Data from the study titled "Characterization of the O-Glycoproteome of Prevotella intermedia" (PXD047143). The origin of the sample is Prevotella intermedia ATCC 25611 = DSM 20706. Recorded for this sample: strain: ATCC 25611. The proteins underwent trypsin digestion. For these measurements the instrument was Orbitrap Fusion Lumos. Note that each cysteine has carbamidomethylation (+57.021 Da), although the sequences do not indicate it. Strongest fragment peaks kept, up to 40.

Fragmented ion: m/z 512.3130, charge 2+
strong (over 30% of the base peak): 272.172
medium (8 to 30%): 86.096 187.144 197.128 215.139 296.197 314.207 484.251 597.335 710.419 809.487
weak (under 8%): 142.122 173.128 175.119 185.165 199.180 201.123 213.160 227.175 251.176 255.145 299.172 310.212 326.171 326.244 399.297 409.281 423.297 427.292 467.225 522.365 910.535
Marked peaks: 175.12 -> y1 +R, 272.17 -> y2 +P, 484.25 -> y4 +PD, 597.34 -> y5 +L, 299.17 -> y5^2+, 710.42 -> y6 +I, 809.49 -> y7 +V, 910.54 -> y8 +T, 215.14 -> b2 +IT, 314.21 -> b3 +V, 427.29 -> b4 +I, 255.15 -> y2-NH3, 467.23 -> y4-NH3, 197.13 -> b2-H2O, 296.20 -> b3-H2O, 409.28 -> b4-H2O, 522.37 -> b5-H2O, 187.14 -> a2, 399.30 -> a4, 173.13 -> internal-TV-CO, 185.17 -> internal-VI-CO, 199.18 -> internal-IL-CO, 201.12 -> internal-TV, 213.16 -> internal-VI, 227.18 -> internal-IL, 326.17 -> internal-LPD, 326.24 -> internal-VIL, 423.30 -> internal-VILP, 86.10 -> imm(L/I)
Ranking:
1. ITVILPDPR (confident, 99%)
PTMs: none; Error: -1.0 ppm; Matched intensity: 98%; Bond coverage: 7 of 8; Measured neutral mass: 1022.611 Da; Residues the ladder does not order: P6-D7